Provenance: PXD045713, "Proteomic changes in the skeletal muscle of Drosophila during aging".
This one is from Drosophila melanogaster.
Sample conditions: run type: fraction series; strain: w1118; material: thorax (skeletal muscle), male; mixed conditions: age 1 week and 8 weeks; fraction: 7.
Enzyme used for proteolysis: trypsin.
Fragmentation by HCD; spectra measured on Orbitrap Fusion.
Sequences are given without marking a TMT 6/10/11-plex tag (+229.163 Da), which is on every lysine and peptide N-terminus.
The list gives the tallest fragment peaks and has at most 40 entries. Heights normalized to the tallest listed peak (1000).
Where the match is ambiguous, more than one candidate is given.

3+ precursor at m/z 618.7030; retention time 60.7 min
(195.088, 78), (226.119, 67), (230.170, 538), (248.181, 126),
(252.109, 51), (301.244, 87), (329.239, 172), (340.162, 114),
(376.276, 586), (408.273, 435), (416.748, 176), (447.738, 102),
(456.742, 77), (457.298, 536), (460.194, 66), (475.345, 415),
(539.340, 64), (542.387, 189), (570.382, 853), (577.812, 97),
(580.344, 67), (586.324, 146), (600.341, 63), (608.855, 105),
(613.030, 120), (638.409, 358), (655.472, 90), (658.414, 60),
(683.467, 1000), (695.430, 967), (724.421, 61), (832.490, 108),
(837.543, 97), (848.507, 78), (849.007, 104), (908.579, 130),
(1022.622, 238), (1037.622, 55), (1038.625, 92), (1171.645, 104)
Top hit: VQIIPGANHGYVK - 99%
Theoretical neutral mass: 1853.0929 Da | Explained intensity: 85% | Backbone bonds with an ion: 11 of 12 | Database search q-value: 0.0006 | From protein: Uncharacterized protein DmX (Rbcn-3A, Q24593) | Measured neutral mass: 1853.087 Da
Explained peaks:
- 195.09: int. HG
- 226.12: int. PGA
- 230.17: whole tag
- 252.11: int. NH
- 301.24: a1
- 329.24: b1
- 340.16: int. PGAN
- 376.28: y1
- 416.75: y5++
- 457.30: b2
- 475.35: y2
- 542.39: a3
- 570.38: b3
- 577.81: y9-NH3++
- 580.34: b9++
- 586.32: y9++
- 600.34: b10-NH3++
- 608.86: b10++
- 613.03: parent-NH3+++
- 638.41: y3
- 655.47: a4
- 683.47: b4
- 695.43: y4
- 832.49: y5
- 837.54: b6
- 908.58: b7
- 1022.62: b8
- 1171.65: y9